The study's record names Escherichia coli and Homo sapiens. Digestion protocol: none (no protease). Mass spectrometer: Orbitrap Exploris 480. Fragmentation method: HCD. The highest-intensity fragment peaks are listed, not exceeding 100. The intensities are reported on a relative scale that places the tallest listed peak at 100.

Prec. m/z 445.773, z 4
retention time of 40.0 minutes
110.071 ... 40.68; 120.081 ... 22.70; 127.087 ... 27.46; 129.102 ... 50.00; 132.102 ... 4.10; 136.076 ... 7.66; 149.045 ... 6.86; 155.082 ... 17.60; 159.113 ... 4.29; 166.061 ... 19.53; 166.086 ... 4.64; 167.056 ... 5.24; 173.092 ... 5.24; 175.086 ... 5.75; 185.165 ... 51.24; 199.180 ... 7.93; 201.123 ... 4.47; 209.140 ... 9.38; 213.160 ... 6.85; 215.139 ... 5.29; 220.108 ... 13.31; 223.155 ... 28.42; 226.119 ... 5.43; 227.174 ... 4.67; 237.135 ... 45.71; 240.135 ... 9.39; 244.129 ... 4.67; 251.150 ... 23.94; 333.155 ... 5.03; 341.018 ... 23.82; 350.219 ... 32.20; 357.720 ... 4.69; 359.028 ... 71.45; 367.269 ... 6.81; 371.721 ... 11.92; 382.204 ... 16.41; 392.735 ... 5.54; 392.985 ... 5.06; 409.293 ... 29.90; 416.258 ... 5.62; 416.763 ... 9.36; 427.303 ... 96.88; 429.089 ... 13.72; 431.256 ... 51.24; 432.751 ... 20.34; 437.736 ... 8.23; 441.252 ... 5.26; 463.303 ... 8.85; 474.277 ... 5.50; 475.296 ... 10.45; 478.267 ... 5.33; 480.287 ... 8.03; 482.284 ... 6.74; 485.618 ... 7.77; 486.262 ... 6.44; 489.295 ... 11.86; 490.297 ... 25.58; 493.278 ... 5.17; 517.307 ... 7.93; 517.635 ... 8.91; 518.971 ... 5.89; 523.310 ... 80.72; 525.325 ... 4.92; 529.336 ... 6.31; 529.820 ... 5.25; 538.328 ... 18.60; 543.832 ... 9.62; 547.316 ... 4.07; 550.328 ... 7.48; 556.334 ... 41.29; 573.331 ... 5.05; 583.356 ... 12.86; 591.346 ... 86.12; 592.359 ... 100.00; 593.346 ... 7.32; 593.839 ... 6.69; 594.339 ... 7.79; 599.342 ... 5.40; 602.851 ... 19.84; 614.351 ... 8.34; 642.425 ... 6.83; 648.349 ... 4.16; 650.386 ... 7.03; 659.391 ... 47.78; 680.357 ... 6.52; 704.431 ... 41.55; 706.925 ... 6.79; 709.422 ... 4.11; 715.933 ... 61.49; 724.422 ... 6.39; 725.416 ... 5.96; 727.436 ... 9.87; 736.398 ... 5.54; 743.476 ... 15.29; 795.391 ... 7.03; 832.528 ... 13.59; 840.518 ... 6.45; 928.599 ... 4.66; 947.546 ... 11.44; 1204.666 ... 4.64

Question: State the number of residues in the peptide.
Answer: Peptide length = 15 residues.

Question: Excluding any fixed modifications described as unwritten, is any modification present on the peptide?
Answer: No, none to report.

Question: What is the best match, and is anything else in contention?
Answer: IVHIIEKDKITTRTL - very high

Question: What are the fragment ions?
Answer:
- y(5), 591.346
- y(13)+++, 523.310
- y(12)++, 715.933
- a(2), 185.165
- y(11)++, 659.391
- y(6), 704.431
- y(14)+++, 556.334
- H immonium, 110.071
- b(3), 350.219
- y(4), 490.297
- y(10)++, 602.851
- y(9)++, 538.328
- y(7), 832.528
- y(8), 947.546
- y(7)++, 416.763
- b(4), 463.303
- y(10)-NH3++, 594.339
- b(14)+++, 550.328
- y(11)-H2O++, 650.386
- b(2), 213.160
- y(12)-H2O++, 706.925
- y(10)-H2O++, 593.839
- y(13)++++, 392.735
- y(8)++, 474.277
- y(2)-H2O, 215.139
- b(9)-H2O++, 529.820
- internal HIIE, 493.278
- y(13)++++ isotope, 392.985
- y(5)-H2O, 573.331
- y(1), 132.102